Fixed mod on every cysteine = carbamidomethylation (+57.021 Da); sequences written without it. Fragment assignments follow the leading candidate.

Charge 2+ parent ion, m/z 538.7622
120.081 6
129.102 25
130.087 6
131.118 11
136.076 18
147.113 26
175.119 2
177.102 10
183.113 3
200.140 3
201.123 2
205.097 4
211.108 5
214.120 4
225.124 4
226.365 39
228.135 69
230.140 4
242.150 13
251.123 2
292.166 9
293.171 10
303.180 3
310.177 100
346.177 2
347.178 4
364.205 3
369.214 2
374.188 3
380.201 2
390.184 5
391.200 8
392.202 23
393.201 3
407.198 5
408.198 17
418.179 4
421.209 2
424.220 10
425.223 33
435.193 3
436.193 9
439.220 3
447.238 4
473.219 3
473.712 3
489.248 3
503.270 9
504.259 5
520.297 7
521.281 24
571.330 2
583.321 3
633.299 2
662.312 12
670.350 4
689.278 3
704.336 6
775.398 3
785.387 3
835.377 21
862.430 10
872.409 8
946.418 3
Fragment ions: {"147.113": "y1+ +K", "310.177": "y2+ +Y", "447.238": "y3+ +H", "633.299": "y5+ +AD", "704.336": "y6+ +A", "835.377": "y7+ +M", "242.150": "b2+ +LQ", "129.102": "y1-H2O+", "130.087": "y1-NH3+", "292.166": "y2-H2O+", "946.418": "y8-NH3+", "473.219": "y8-H2O++", "473.712": "y8-NH3++", "225.124": "b2-NH3+", "136.076": "imm(Y)"}
Top candidate: LQMAADHYK
ID confidence: confident
Modified residues: none
Calculated monoisotopic mass: 1075.5121 Da
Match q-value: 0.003
Precursor neutral mass: 1075.510 Da
Stretches of unproven order: L1-Q2, A5-D6

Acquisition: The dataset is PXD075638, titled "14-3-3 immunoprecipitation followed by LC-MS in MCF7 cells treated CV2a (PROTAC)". The sample is from Homo sapiens. Sample details: strain: MCF7; material: cells; extract: pan-14-3-3 immunoprecipitation. The digest was prepared with trypsin. The peptide ions were fragmented by HCD; the mass spectrometer was Orbitrap Exploris 480.